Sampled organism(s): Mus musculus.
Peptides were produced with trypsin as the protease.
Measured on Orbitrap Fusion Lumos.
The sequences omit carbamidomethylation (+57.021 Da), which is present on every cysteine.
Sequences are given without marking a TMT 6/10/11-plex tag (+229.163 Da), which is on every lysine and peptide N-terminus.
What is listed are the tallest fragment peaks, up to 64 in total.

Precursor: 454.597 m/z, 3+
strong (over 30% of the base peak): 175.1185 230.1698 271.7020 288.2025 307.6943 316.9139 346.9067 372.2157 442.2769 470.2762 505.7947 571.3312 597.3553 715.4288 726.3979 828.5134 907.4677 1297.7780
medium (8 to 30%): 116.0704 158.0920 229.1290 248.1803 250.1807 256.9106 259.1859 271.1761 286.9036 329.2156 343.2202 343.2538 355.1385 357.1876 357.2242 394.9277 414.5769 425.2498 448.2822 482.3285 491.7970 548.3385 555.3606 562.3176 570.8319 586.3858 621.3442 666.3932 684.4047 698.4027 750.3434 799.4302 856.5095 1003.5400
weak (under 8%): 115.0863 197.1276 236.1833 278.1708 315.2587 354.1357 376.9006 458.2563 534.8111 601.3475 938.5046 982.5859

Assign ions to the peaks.
175.1185 is y1, 288.2025 is y2, 343.2538 is b1, 250.1807 is b2 2+, 307.6943 is b3 2+, 372.2157 is b4 2+, 856.5095 is b5, 1003.5400 is b6, 158.0920 is y1-NH3, 271.1761 is y2-NH3, 442.2769 is y4-CH4SO, 555.3606 is y5-CH4SO, 684.4047 is y6-CH4SO, 799.4302 is y7-CH4SO, 482.3285 is b2-NH3, 597.3553 is b3-NH3, 726.3979 is b4-NH3, 315.2587 is a1, 586.3858 is a3, 828.5134 is a5, 230.1698 is tag ion

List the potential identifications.
LRDEIM(ox)ALR (confident)

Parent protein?
Dystonin (Dst, Q91ZU6), residues 469 to 477.

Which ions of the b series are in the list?
b1, b2, b3, b4, b5 and b6.

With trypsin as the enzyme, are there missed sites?
The number of missed sites is 1: after R2.